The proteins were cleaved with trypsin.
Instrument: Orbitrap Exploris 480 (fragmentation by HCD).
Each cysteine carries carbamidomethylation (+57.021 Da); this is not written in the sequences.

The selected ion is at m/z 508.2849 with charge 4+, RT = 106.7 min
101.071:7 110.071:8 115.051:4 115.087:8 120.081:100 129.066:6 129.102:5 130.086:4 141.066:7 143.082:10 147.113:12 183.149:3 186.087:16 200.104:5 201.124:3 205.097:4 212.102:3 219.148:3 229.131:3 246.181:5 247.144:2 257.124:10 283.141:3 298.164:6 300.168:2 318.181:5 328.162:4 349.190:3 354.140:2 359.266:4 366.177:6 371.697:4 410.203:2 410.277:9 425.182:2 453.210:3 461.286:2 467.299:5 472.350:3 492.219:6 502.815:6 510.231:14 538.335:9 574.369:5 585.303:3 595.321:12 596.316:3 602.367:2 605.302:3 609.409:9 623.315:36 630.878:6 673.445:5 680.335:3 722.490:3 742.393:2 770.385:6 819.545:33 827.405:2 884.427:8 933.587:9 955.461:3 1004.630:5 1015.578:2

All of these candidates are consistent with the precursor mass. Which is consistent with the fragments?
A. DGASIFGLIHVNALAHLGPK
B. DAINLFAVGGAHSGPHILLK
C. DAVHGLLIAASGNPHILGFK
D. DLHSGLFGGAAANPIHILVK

The answer is DLHSGLFGGAAANPIHILVK, option D.

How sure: 99%
Explained peaks:
- imm(F), 120.081
- b6, 623.315
- y7, 819.545
- internal AN, 186.087
- b5, 510.231
- a6, 595.321
- y1, 147.113
- internal AA, 143.082
- internal AAN, 257.124
- y10^2+, 538.335
- y7^2+, 410.277
- y5, 609.409
- y8, 933.587
- b9, 884.427
- imm(H), 110.071
- internal AA-CO, 115.087
- internal GA-CO, 101.071
- b5-H2O, 492.219
- b7, 770.385
- y13^2+, 630.878
- internal GA, 129.066
- b3, 366.177
- y9^2+, 502.815
- y8^2+, 467.299
- internal PIHIL, 574.369
- y1-H2O, 129.102
- internal GLF, 318.181
- y2, 246.181
- y9, 1004.630
- internal GAA, 200.104
- internal AAAN, 328.162
- internal GG, 115.051
- y1-NH3, 130.086
- internal FG, 205.097
- y3, 359.266
- y6, 722.490
- internal NP, 212.102
- y4, 472.350
- internal ANP, 283.141
- b10, 955.461
- b6-H2O, 605.302
- a2, 201.124
- b4, 453.210
- b8, 827.405
- y12^2+, 602.367
- a7, 742.393
- internal PIHI, 461.286